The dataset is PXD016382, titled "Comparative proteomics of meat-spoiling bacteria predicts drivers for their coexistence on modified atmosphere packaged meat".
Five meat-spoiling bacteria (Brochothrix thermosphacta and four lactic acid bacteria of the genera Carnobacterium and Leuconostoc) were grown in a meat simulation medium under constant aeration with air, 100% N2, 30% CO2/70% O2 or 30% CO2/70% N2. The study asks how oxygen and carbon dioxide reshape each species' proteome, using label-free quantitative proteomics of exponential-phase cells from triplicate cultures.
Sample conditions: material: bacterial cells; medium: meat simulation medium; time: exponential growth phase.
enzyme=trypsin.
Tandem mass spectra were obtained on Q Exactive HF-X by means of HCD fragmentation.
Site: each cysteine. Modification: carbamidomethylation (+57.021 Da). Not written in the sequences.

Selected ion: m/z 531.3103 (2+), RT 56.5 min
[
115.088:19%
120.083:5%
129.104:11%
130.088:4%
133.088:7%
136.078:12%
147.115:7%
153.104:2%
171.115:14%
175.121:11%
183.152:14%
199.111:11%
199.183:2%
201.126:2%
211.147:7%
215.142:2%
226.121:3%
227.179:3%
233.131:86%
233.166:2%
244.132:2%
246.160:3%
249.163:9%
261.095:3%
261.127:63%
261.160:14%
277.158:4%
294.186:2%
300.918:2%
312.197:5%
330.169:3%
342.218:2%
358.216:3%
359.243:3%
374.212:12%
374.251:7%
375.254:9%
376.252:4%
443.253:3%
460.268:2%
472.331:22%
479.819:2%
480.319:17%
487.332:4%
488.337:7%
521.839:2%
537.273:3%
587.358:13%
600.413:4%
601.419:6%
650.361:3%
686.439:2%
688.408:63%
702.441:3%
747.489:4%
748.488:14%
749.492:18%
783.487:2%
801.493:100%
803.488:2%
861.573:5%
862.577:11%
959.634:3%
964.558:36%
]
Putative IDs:
  P[Oxidation]FITDILAR (prob. 0.35)
Measured neutral mass: 1060.606 Da
Ions assigned: 120.083 = imm. F | 175.121 = y1 | 199.183 = internal IL-CO | 215.142 = internal IT | 227.179 = internal IL | 233.131 = a2 | 246.160 = y2 | 261.127 = b2 | 294.186 = y5^2+ | 330.169 = internal ITD | 342.218 = y3-NH3 | 359.243 = y3 | 374.212 = b3 | 443.253 = internal ITDI | 472.331 = y4 | 587.358 = y5 | 688.408 = y6 | 783.487 = y7-H2O | 801.493 = y7